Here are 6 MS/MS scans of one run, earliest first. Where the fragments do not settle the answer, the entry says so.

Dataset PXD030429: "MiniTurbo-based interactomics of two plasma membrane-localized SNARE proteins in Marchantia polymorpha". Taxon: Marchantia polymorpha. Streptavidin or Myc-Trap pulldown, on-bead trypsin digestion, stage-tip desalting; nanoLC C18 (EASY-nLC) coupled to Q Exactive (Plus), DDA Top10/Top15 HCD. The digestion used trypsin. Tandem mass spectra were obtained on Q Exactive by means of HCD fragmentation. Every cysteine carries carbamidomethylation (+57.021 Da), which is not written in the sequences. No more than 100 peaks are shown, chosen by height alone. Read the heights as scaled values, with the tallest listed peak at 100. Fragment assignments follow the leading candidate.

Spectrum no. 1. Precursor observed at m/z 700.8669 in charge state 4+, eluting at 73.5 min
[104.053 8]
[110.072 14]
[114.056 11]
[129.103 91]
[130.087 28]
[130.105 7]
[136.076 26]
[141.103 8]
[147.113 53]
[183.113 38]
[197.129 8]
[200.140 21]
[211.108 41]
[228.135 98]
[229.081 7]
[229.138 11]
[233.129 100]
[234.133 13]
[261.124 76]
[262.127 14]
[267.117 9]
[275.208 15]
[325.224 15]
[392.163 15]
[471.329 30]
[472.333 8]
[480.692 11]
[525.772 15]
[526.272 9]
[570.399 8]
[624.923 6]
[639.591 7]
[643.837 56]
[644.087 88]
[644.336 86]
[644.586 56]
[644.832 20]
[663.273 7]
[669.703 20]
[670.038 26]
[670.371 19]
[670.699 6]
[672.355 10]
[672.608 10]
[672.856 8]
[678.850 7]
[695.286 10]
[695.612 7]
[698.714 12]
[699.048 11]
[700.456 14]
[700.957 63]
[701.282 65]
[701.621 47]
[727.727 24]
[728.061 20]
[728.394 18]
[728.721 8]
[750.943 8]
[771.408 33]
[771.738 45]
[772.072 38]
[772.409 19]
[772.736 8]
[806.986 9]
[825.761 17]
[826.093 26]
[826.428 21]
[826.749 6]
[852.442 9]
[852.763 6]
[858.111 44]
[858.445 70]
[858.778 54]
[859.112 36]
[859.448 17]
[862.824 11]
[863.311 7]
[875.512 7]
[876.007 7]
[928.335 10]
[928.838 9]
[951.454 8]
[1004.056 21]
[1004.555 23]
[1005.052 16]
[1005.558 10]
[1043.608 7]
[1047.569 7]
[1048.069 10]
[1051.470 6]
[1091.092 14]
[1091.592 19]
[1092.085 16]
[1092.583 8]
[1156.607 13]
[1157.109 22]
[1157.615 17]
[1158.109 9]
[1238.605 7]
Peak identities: 147.113 y1, 275.208 y2, 471.329 y4, 570.399 y5, 1043.608 y9, 806.986 y14++, 875.512 y15++, 1004.056 y17++, 669.703 y17+++, 1047.569 y18++, 698.714 y18+++, 1091.092 y19++, 727.727 y19+++, 1156.607 y20++, 771.408 y20+++, 825.761 y21+++, 858.111 y22+++, 643.837 y22++++, 228.135 b2, 129.103 y1-H2O, 130.087 y1-NH3, 211.108 b2-NH3, 200.140 a2, 325.224 internal PVK, 392.163 internal PYM, 104.053 immonium M, 110.072 immonium H, 136.076 immonium Y, 130.105 y1-H2O isotope, 229.138 b2 isotope, 472.333 y4 isotope, 644.087 y22++++ isotope, 644.336 y22++++ 2nd isotope, 644.586 y22++++ 3rd isotope, 670.038 y17+++ isotope, 670.371 y17+++ 2nd isotope, 670.699 y17+++ 3rd isotope, 699.048 y18+++ isotope, 728.061 y19+++ isotope, 728.394 y19+++ 2nd isotope, 728.721 y19+++ 3rd isotope, 771.738 y20+++ isotope, 772.072 y20+++ 2nd isotope, 772.409 y20+++ 3rd isotope, 826.093 y21+++ isotope, 826.428 y21+++ 2nd isotope, 858.445 y22+++ isotope, 858.778 y22+++ 2nd isotope, 859.112 y22+++ 3rd isotope, 876.007 y15++ isotope, 1004.555 y17++ isotope, 1005.052 y17++ 2nd isotope, 1005.558 y17++ 3rd isotope, 1048.069 y18++ isotope, 1091.592 y19++ isotope, 1092.085 y19++ 2nd isotope, 1092.583 y19++ 3rd isotope, 1157.109 y20++ isotope, 1157.615 y20++ 2nd isotope, 1158.109 y20++ 3rd isotope
Matches:
1) INPYMSSPCHIELTLSEKEVPVKK via the M+1 peak	99%
Molecular formula: C124H203N31O38S2 | Protein's organism: Marchantia polymorpha | Precursor neutral mass: 2799.438 Da (M+1 peak) | Order taken from the database: I1-N2, P8-C9, I11-L15, S16-E19, P21-V22

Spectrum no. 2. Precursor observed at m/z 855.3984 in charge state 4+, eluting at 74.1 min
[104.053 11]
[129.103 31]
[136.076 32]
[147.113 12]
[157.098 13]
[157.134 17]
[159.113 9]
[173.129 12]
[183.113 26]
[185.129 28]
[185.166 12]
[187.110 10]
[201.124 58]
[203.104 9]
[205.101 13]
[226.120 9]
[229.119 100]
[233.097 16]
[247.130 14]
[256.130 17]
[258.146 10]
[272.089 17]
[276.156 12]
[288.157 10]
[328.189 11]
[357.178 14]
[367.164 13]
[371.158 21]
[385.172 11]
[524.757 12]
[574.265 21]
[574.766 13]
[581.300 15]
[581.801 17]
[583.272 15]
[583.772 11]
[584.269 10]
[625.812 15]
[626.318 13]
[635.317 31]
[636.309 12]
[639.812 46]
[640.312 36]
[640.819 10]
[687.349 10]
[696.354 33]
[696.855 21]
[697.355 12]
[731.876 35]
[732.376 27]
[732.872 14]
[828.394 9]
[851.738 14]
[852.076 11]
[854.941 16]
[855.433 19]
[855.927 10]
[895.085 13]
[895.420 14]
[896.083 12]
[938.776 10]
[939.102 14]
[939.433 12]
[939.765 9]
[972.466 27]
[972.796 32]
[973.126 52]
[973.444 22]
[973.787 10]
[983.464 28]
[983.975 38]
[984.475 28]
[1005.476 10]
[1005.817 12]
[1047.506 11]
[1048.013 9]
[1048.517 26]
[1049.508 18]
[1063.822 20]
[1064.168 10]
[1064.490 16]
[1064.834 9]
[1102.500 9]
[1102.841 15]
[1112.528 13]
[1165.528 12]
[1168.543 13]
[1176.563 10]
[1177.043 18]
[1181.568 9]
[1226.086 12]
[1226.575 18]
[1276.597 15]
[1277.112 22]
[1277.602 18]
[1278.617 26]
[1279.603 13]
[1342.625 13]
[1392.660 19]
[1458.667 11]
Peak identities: 147.113 y1, 276.156 y2, 1048.517 y9, 524.757 y9++, 581.300 y10++, 1276.597 y11, 828.394 y14++, 983.975 y17++, 1112.528 y19++, 1177.043 y20++, 851.738 y22+++, 1342.625 y23++, 1458.667 y25++, 1063.822 y28+++, 229.119 b2, 129.103 y1-H2O, 258.146 y2-H2O, 1168.543 y20-NH3++, 385.172 b4-H2O, 1047.506 b10-H2O, 1005.476 b18-NH3++, 201.124 a2, 288.157 a3, 104.053 immonium M, 136.076 immonium Y, 581.801 y10++ isotope, 852.076 y22+++ isotope, 984.475 y17++ isotope, 1277.602 y11 isotope
Matches:
1) IDSSVTMMTVEEKPDVTYN[+0.9840]DIGGCKEQIEK via the M+1 peak	75%
2) IDSSVTMMTVEEKPDVTYNDIGGCKEQIEK via the M+2 peak	10%
A deamidated peptide is hard to tell from a heavier isotope of the unmodified one.
Protein's organism: Marchantia polymorpha | Precursor neutral mass: 3417.564 Da (M+1 peak)

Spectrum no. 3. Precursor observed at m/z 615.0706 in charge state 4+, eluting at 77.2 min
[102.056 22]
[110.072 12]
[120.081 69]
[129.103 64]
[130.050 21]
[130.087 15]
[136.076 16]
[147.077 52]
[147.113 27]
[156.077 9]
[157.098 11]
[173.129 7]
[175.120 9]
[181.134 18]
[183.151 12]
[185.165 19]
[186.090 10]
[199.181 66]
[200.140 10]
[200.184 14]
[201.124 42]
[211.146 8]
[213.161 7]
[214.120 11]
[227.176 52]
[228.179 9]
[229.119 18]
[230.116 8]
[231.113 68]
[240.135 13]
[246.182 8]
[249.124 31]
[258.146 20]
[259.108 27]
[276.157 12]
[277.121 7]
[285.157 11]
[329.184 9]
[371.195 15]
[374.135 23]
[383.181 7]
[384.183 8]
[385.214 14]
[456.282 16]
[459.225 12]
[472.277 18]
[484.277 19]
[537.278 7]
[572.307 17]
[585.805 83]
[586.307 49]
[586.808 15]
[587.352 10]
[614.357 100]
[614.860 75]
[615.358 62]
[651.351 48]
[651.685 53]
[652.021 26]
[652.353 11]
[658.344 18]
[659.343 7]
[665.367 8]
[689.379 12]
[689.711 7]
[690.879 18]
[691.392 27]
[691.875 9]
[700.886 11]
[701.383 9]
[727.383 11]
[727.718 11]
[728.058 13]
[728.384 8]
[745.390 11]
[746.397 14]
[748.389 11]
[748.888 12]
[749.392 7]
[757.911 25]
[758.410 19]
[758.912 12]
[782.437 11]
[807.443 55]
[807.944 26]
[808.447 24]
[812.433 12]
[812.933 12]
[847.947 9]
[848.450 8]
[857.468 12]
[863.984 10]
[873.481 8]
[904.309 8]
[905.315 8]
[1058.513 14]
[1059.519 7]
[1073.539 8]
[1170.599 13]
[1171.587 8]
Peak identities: 147.113 y1, 276.157 y2, 472.277 y4, 658.344 y6, 857.468 y8, 1073.539 y10, 537.278 y10++, 1170.599 y11, 585.805 y11++, 690.879 y13++, 748.389 y14++, 812.433 y15++, 847.947 y16++, 651.351 y19+++, 727.383 y21+++, 277.121 b2, 129.103 y1-H2O, 130.087 y1-NH3, 258.146 y2-H2O, 385.214 y7-NH3++, 259.108 b2-H2O, 374.135 b3-H2O, 1058.513 b10-H2O, 102.056 a1, 249.124 a2, 329.184 internal EAK, 120.081 immonium F, 586.307 y11++ isotope, 586.808 y11++ 2nd isotope, 651.685 y19+++ isotope, 652.021 y19+++ 2nd isotope, 652.353 y19+++ 3rd isotope, 659.343 y6 isotope, 727.718 y21+++ isotope, 728.058 y21+++ 2nd isotope, 748.888 y14++ isotope, 749.392 y14++ 2nd isotope, 812.933 y15++ isotope, 848.450 y16++ isotope, 1059.519 b10-H2O isotope
Matches:
1) EFDIGSLAKDPLPSEAKGEPVEK via the M+1 peak	99%
Molecular formula: C109H174N26O38 | Precursor neutral mass: 2456.253 Da (M+1 peak) | Order taken from the database: E1-F2, D3-I4, G5-L7, P11-L12, S14-E15, A16-K17, G18-E19, P20-V21

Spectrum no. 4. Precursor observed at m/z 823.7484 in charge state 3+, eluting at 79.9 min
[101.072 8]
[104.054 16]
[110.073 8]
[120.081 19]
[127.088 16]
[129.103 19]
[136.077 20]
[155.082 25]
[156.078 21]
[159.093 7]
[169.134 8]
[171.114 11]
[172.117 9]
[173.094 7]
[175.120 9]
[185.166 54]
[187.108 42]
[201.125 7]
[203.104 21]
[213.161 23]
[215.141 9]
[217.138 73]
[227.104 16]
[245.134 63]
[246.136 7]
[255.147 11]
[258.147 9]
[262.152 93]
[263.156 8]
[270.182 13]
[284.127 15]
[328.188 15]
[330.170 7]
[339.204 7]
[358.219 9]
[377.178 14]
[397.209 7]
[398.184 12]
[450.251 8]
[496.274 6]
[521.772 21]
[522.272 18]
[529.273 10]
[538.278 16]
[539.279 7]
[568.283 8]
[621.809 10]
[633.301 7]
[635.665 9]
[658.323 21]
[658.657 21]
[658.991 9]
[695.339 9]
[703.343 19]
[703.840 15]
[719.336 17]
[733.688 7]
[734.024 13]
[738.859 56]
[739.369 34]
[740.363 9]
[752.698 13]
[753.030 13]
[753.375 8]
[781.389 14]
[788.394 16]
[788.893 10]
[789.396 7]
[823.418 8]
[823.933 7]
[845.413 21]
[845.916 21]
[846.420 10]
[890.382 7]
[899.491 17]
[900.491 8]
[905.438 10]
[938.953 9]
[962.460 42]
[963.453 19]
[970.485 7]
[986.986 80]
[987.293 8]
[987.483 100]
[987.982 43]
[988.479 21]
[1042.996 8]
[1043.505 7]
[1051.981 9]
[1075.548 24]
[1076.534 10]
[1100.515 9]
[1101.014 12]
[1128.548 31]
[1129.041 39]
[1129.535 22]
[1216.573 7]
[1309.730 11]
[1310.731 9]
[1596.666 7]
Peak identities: 175.120 y1, 262.152 y2, 377.178 y3, 521.772 y9++, 621.809 y11++, 703.343 y12++, 738.859 y13++, 788.394 y14++, 845.413 y15++, 986.986 y17++, 733.688 y19+++, 1128.548 y20++, 752.698 y20+++, 213.161 b2, 270.182 b3, 496.274 b5, 1042.996 y18-NH3++, 185.166 a2, 823.418 parent+++, 284.127 internal GPE, 397.209 internal LGPE, 398.184 internal PWN, 136.077 immonium Y, 159.093 immonium W, 263.156 y2 isotope, 522.272 y9++ isotope, 703.840 y12++ isotope, 734.024 y19+++ isotope, 753.030 y20+++ isotope, 788.893 y14++ isotope, 789.396 y14++ 2nd isotope, 845.916 y15++ isotope, 846.420 y15++ 2nd isotope, 987.483 y17++ isotope, 987.982 y17++ 2nd isotope, 988.479 y17++ 3rd isotope, 1043.505 y18-NH3++ isotope, 1129.041 y20++ isotope, 1129.535 y20++ 2nd isotope
Matches:
1) VLGPEPWNVAYAEPSIRPDDSR via the M+1 peak	99%
Molecular formula: C110H166N30O35 | Protein's organism: Marchantia polymorpha | Precursor neutral mass: 2468.223 Da (M+1 peak) | Order taken from the database: V1-L2, P4-E5, P6-W7, A12-E13, P14-D19

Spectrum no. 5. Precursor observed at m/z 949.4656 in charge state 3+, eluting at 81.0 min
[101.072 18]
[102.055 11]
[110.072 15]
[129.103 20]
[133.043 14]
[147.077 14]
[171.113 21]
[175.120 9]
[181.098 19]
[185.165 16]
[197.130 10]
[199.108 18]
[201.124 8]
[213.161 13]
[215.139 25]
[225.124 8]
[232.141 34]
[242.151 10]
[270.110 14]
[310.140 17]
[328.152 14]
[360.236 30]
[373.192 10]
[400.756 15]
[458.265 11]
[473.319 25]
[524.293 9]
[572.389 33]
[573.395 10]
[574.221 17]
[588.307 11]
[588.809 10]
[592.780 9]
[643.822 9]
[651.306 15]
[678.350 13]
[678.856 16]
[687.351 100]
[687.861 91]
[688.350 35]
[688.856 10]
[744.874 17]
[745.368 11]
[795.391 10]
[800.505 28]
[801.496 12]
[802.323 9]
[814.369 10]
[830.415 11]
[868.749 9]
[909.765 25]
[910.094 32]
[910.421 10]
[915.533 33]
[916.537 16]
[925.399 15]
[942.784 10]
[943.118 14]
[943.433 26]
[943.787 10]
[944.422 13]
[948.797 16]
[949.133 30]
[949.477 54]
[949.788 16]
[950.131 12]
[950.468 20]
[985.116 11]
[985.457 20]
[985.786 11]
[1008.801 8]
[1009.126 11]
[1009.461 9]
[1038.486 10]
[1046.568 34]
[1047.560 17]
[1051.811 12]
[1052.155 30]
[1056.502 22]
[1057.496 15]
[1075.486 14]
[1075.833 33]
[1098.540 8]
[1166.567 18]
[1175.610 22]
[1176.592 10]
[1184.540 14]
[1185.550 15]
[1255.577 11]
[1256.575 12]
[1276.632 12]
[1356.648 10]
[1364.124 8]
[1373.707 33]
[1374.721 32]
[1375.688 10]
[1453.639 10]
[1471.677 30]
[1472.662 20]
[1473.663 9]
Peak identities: 175.120 y1, 232.141 y2, 360.236 y3, 473.319 y4, 572.389 y5, 800.505 y7, 400.756 y7++, 915.533 y8, 458.265 y8++, 1046.568 y9, 1175.610 y10, 588.307 y10++, 1276.632 y11, 1373.707 y12, 687.351 y12++, 744.874 y13++, 795.391 y14++, 651.306 b6, 814.369 b7, 943.433 b8, 1056.502 b9, 1184.540 b10, 592.780 b10++, 1255.577 b11, 1356.648 b12, 1471.677 b13, 678.350 y12-H2O++, 678.856 y12-NH3++, 225.124 b2-H2O, 925.399 b8-H2O, 1038.486 b9-H2O, 1166.567 b10-H2O, 1453.639 b13-H2O, 102.055 a1, 215.139 a2, 942.784 parent-H2O+++, 948.797 parent+++, 171.113 internal PT-CO, 181.098 internal PT-H2O, 185.165 internal VI-CO, 199.108 internal PT, 213.161 internal VI, 242.151 internal LQ, 310.140 internal PTE-H2O, 328.152 internal PTE, 574.221 internal PTEMD, 101.072 immonium Q, 110.072 immonium H, 573.395 y5 isotope, 588.809 y10++ isotope, 916.537 y8 isotope, 943.118 parent-H2O+++ isotope, 949.133 parent+++ isotope, 1185.550 b10 isotope, 1256.575 b11 isotope, 1374.721 y12 isotope
Matches:
1) ELDGVHYELQATDPTEMDLDVIKGR via the M+2 peak	99%
Molecular formula: C122H194N32O44S | Protein's organism: Marchantia polymorpha | Precursor neutral mass: 2845.375 Da (M+2 peak) | Order taken from the database: E1-H6, L19-D20

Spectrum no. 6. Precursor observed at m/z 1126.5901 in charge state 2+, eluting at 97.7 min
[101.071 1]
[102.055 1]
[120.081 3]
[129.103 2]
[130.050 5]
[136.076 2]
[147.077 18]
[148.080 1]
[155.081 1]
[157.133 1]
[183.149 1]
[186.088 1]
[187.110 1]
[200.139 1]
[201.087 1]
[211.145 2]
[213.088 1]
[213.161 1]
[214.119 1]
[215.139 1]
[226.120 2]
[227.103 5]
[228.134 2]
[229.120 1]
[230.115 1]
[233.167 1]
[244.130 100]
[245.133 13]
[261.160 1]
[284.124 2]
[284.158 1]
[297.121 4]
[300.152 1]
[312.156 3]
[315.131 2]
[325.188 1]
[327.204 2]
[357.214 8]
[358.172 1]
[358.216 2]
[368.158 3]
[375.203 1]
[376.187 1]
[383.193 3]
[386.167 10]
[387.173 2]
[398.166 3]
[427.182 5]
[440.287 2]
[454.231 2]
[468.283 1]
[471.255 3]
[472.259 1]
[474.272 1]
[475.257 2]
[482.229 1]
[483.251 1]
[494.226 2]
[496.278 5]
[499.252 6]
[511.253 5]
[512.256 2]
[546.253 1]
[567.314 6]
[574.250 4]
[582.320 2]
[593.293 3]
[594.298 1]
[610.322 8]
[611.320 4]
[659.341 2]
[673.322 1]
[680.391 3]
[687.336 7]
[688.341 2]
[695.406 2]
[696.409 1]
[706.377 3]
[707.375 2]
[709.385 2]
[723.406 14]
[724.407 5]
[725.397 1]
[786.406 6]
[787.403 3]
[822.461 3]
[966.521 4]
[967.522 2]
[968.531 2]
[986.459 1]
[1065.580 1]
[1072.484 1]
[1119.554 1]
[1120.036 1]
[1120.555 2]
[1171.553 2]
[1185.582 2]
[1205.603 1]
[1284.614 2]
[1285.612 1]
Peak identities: 147.077 y1, 244.130 y2, 357.214 y3, 966.521 y9, 201.087 b2, 315.131 b3, 386.167 b4, 499.252 b5, 1185.582 b11, 130.050 y1-NH3, 226.120 y2-H2O, 227.103 y2-NH3, 297.121 b3-H2O, 368.158 b4-H2O, 482.229 b5-NH3, 102.055 a1, 358.172 a4, 471.255 a5, 155.081 internal PG, 183.149 internal IP-CO, 186.088 internal AN, 200.139 internal NL-CO, 211.145 internal IP, 213.088 internal PD, 213.161 internal IV, 228.134 internal NL, 233.167 internal FI-CO, 261.160 internal FI, 284.124 internal PGE, 312.156 internal PDV, 327.204 internal NLV, 376.187 internal DFI, 383.193 internal VPGE, 398.166 internal PGEN, 427.182 internal PDVD, 440.287 internal NLVI, 475.257 internal VDFI, 511.253 internal PGENL, 574.250 internal PDVDF, 610.322 internal PGENLV, 687.336 internal PDVDFI, 101.071 immonium Q, 120.081 immonium F, 148.080 y1 isotope, 245.133 y2 isotope, 358.216 y3 isotope, 387.173 b4 isotope, 472.259 a5 isotope, 512.256 internal PGENL isotope, 611.320 internal PGENLV isotope, 688.341 internal PDVDFI isotope, 967.522 y9 isotope, 968.531 y9 2nd isotope
Matches:
1) EANAIPDVDFIVPGENLVIPQ via the M+2 peak	98%
Molecular formula: C102H160N24O33 | Protein's organism: Marchantia polymorpha | Precursor neutral mass: 2251.166 Da (M+2 peak) | Order taken from the database: E1-A2, P6-I11, P13-V18